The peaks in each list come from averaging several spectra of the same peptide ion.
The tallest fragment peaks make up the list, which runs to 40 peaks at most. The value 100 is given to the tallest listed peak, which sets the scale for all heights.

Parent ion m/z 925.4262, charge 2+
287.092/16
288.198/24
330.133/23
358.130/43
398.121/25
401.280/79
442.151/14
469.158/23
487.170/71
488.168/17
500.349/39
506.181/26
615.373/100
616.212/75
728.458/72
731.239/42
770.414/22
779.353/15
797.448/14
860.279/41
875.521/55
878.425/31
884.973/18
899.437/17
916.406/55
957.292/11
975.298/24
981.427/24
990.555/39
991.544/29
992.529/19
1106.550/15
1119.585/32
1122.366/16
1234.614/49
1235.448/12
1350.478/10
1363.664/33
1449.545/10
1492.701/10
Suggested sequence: GGGDAEEDEDFLDVLLR (99%)
Molecular formula: C78H120N20O32; Calculated mass: 1848.8378 Da; Share of listed intensity explained: 81%; Bonds covered: 12 of 16; Residues whose order the peaks leave open: G1-D4, L16-R17
Peak identities:
mz,ion
615.373,y5
401.280,y3
616.212,b7
728.458,y6
487.170,b6
916.406,precursor-H2O²⁺
875.521,y7
1234.614,y10
358.130,b5
731.239,b8
860.279,b9
990.555,y8
500.349,y4
1363.664,y11
1119.585,y9
991.544,y8 M+1
288.198,y2
975.298,b10
330.133,a5
469.158,b6-H2O
488.168,b6 M+1
287.092,b4
1122.366,b11
1235.448,b12
957.292,b10-H2O
1350.478,b13
1492.701,y12
1449.545,b14

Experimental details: The sample was prepared from Zea mays. Fragmentation: CID.